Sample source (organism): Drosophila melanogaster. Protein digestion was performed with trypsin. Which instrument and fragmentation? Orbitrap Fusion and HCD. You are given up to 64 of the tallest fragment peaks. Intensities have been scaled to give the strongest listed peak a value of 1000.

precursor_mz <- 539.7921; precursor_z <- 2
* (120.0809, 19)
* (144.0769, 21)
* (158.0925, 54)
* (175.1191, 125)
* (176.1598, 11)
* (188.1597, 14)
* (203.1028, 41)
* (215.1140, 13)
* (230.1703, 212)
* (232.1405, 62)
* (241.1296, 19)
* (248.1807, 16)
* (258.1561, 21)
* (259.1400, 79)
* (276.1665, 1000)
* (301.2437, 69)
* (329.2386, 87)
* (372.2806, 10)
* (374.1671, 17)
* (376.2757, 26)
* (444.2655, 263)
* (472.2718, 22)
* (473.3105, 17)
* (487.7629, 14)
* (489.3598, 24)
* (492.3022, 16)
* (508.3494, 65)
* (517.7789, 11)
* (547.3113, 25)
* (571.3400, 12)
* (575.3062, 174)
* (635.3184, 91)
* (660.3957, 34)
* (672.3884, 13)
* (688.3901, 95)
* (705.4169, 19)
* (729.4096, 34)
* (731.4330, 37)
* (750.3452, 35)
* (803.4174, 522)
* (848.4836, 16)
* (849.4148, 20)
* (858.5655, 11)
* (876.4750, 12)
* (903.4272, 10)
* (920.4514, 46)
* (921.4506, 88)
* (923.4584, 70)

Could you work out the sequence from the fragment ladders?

The 2+ precursor at m/z 539.7921 corresponds to a neutral mass of 1077.570 Da.

For the y series, read from the C-terminus and start from water plus a proton (19.018):
y1 175.1191: +156.1013 = R
y2 276.1665: +101.0474 = T
y? 635.3184: +359.1519 = an open gap
y? 750.3452: +115.0268 = D
End of the y ladder to MH+: 328.23 = V with the terminal +229.16

b ladder from the N-terminus, baseline proton = 1.007:
b1 329.2386: +328.2313 = V with the terminal +229.16
b2 444.2655: +115.0269 = D
b3 575.3062: +131.0407 = M
b4 688.3901: +113.0839 = L/I
b5 803.4174: +115.0273 = D
How far from the last b ion to MH+ minus water? 257.15 = a gap that fits R + T (order open)

Match: [TMT6plex]-VDMLDTR, calculated mass 1077.569 Da. The mass differences alone cannot distinguish L from I.

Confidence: almost certain, 99%
Assignments: 175.1191 = y1; 276.1665 = y2; 635.3184 = y5; 750.3452 = y6; 329.2386 = b1; 444.2655 = b2; 575.3062 = b3; 688.3901 = b4; 803.4174 = b5; 158.0925 = y1-17; 258.1561 = y2-18; 259.1400 = y2-17; 374.1671 = y3-17; 301.2437 = a1; 547.3113 = a3; 660.3957 = a4; 230.1703 = cleaved tag